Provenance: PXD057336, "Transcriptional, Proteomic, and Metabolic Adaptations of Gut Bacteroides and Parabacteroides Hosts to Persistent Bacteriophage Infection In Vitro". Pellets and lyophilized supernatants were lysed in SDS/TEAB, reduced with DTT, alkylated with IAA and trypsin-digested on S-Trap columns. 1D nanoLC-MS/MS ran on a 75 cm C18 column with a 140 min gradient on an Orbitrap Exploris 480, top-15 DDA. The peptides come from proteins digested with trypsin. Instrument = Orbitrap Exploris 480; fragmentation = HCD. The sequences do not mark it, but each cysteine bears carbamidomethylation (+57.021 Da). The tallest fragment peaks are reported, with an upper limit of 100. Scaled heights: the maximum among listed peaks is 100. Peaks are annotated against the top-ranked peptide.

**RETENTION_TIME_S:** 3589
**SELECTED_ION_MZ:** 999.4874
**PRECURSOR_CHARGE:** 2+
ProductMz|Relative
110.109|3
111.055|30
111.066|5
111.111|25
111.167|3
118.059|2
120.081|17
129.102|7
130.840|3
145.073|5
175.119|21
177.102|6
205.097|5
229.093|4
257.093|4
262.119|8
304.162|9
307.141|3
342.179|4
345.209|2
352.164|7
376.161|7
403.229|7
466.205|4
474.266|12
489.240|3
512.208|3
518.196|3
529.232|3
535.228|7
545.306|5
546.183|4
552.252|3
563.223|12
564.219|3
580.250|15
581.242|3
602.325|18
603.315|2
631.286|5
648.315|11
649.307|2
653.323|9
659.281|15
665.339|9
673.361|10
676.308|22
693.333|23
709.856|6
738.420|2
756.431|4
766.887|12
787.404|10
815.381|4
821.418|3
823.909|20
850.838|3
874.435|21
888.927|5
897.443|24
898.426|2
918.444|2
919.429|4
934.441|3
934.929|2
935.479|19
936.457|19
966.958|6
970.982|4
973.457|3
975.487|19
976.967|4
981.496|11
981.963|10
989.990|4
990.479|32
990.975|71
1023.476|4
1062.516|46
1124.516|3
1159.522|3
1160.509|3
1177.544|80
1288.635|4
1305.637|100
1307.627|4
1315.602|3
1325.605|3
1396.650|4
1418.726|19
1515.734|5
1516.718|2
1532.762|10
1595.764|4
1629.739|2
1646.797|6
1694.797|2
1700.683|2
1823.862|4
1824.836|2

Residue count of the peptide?
19 residues long.

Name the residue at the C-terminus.
Arginine [R].

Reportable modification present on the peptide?
Modifications to report: none.

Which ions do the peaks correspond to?
| m/z | ion |
|---|---|
| 120.081 | imm F |
| 175.119 | y1+ |
| 177.102 | a2+ |
| 205.097 | b2+ |
| 229.093 | NN internal |
| 262.119 | FN internal |
| 304.162 | y2+ |
| 342.179 | NNI internal |
| 352.164 | b3+ |
| 376.161 | FNN internal |
| 403.229 | y3+ |
| 466.205 | b4+ |
| 474.266 | y4+ |
| 545.306 | y5+ |
| 552.252 | a5+ |
| 563.223 | b5-NH3+ |
| 580.250 | b5+ |
| 602.325 | y6+ |
| 653.323 | y13++ |
| 665.339 | a6+ |
| 673.361 | y7+ |
| 676.308 | b6-NH3+ |
| 693.333 | b6+ |
| 709.856 | y14++ |
| 766.887 | y15++ |
| 787.404 | y8+ |
| 815.381 | y16-NH3++ |
| 821.418 | b7+ |
| 823.909 | y16++ |
| 874.435 | y9+ |
| 888.927 | y17-NH3++ |
| 897.443 | y17++ |
| 918.444 | b8-H2O+ |
| 919.429 | b8-NH3+ |
| 936.457 | b8+ |
| 970.982 | y18++ |
| 975.487 | y10+ |
| 990.479 | precursor-H2O++ |
| 990.975 | precursor-NH3++ |
| 1023.476 | b9+ |
| 1062.516 | y11+ |
| 1159.522 | y12-H2O+ |
| 1160.509 | y12-NH3+ |
| 1177.544 | y12+ |
| 1305.637 | y13+ |
| 1325.605 | b12+ |
| 1396.650 | b13+ |
| 1418.726 | y14+ |
| 1515.734 | y15-NH3+ |
| 1532.762 | y15+ |
| 1595.764 | b16+ |
| 1646.797 | y16+ |
| 1694.797 | b17+ |
| 1823.862 | b18+ |

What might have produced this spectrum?
GFFNNIKDSTSNAGAAVER
Assignment confidence: 0.99
Other contenders: n/a